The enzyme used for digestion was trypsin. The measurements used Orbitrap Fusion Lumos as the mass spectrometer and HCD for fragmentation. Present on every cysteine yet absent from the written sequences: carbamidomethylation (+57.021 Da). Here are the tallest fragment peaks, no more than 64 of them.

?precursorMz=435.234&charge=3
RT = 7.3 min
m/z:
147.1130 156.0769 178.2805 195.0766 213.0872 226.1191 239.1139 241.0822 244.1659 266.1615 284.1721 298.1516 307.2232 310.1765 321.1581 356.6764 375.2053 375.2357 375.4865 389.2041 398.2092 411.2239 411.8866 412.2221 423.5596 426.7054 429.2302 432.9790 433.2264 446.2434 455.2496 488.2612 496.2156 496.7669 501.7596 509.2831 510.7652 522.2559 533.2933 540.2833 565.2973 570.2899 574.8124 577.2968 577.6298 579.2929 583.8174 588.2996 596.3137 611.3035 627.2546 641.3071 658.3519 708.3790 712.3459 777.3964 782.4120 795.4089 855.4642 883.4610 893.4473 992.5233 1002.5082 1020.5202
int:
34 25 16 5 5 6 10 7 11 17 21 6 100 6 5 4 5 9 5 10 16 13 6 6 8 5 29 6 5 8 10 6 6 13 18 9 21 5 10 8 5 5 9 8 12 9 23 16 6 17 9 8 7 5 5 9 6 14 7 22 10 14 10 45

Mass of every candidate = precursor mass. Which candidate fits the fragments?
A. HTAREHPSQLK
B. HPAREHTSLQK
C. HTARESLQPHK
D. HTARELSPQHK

Choice D, HTARELSPQHK. The b and y ion matches total 6 for A, 3 for B, 12 for C and 14 for D.

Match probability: 0.99
Fragment assignments: y1 (147.1130); internal PQ (226.1191); b2 (239.1139); y2-H2O (266.1615); y2 (284.1721); b5++ (298.1516); b7-H2O++ (389.2041); b7++ (398.2092); precursor-H2O+++ (429.2302); b9-H2O++ (501.7596); y4 (509.2831); b9++ (510.7652); y9++ (533.2933); b10-H2O++ (570.2899); y10-H2O++ (574.8124); b10++ (579.2929); y10++ (583.8174); y5 (596.3137); b6 (708.3790); b7-H2O (777.3964); b7 (795.4089); a9 (992.5233); b9-H2O (1002.5082); b9 (1020.5202)